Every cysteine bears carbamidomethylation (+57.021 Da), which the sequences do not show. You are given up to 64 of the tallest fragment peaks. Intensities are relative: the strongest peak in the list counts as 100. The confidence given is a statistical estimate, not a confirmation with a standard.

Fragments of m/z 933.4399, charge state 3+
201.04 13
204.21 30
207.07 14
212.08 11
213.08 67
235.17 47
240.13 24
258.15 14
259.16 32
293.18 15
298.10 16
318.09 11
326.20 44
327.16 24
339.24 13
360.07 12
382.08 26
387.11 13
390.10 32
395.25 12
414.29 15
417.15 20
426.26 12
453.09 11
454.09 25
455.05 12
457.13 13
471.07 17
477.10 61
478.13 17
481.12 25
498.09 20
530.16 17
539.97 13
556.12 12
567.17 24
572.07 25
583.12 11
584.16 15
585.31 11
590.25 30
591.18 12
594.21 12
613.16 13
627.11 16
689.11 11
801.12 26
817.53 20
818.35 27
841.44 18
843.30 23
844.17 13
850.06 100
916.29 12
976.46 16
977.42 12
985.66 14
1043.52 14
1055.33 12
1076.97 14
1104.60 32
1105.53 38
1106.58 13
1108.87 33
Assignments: 204.21 is y2 | 259.16 is b3 | 390.10 is y4 | 453.09 is b5-H2O | 454.09 is b5-NH3 | 471.07 is b5 | 477.10 is y5 | 478.13 is y5 iso1 | 567.17 is b6-NH3 | 584.16 is b6 | 590.25 is y6 | 591.18 is y6 iso1 | 818.35 is y8 | 841.44 is y17(2+) | 976.46 is y10 | 977.42 is y10 iso1 | 1055.33 is b21(2+) | 1104.60 is y12
Sequence: SGNPDIM[Oxidation]DGVDPHMVIGAGTEVISGEGK
Posterior probability: 75%
Could also be: SGNPDIMDGVDPHM[Oxidation]VIGAGTEVISGEGK - 15%
The doubt is over which residue is modified.
Protein: Urease subunit alpha (ureC, P77837); Protein's organism: Bacillus subtilis

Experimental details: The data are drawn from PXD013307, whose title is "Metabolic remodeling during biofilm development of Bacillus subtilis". The origin of the sample is Bacillus subtilis subsp. subtilis NCIB 3610 = ATCC 6051 = DSM 10. The sample: strain: NCIB 3610; material: pellicle biofilm cells; time: 28 h. The proteins had been digested by trypsin. MS/MS fragmentation: HCD. Fragments were measured at unit resolution, so match them within 0.5 m/z.